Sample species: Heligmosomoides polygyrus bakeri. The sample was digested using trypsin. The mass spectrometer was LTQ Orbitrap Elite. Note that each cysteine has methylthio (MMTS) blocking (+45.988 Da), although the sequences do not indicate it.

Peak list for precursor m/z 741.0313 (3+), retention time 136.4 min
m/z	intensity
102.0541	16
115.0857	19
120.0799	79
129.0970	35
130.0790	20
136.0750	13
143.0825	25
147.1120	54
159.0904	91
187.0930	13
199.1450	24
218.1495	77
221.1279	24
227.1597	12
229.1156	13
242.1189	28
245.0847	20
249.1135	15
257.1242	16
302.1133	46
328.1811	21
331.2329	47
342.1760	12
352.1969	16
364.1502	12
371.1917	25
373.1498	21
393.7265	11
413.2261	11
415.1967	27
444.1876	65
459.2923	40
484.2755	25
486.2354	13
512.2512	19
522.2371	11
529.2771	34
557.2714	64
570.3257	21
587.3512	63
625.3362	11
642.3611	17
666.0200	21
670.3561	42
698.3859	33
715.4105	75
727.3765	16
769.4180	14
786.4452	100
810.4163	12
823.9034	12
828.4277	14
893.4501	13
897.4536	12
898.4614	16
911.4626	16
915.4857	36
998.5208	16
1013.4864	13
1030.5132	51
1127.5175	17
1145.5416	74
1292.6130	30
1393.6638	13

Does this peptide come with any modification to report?
Yes, the peptide carries deamidation on N11.

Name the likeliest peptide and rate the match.
AAWDLLGTTFN(deam)DEAQQQLAK
Estimated probability: 99%

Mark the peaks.
Imm-E 102.0541 | a(2) 115.0857 | Imm-F 120.0799 | b(2) 143.0825 | y(1) 147.1120 | Imm-W 159.0904 | y(2) 218.1495 | internal-QQ 257.1242 | internal-WD 302.1133 | y(3) 331.2329 | internal-TFN(deam) 364.1502 | internal-AWD 373.1498 | y(7)++ 393.7265 | internal-WDL 415.1967 | b(4) 444.1876 | y(4) 459.2923 | internal-AWDL 486.2354 | a(5) 529.2771 | b(5) 557.2714 | y(5)-NH3 570.3257 | y(5) 587.3512 | a(6) 642.3611 | b(6) 670.3561 | y(6)-NH3 698.3859 | y(6) 715.4105 | b(7) 727.3765 | y(7)-NH3 769.4180 | y(7) 786.4452 | b(8)-H2O 810.4163 | y(15)-H2O++ 823.9034 | b(8) 828.4277 | y(8)-NH3 898.4614 | b(9)-H2O 911.4626 | y(8) 915.4857 | y(9)-NH3 1013.4864 | y(9) 1030.5132 | y(10) 1145.5416 | y(11) 1292.6130 | y(12) 1393.6638

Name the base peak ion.
m/z 786.4452 is due to y(7), that is, the last 7 residues (AQQQLAK), charge 1+.

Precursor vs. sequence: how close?
Using the theoretical m/z of 741.0306, one obtains an error of +1.0 ppm.

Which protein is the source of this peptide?
GLOBIN domain-containing protein (HPBE_LOCUS21819, A0A183GH14), residues 154 to 173.

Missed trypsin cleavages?
Missed sites: 0.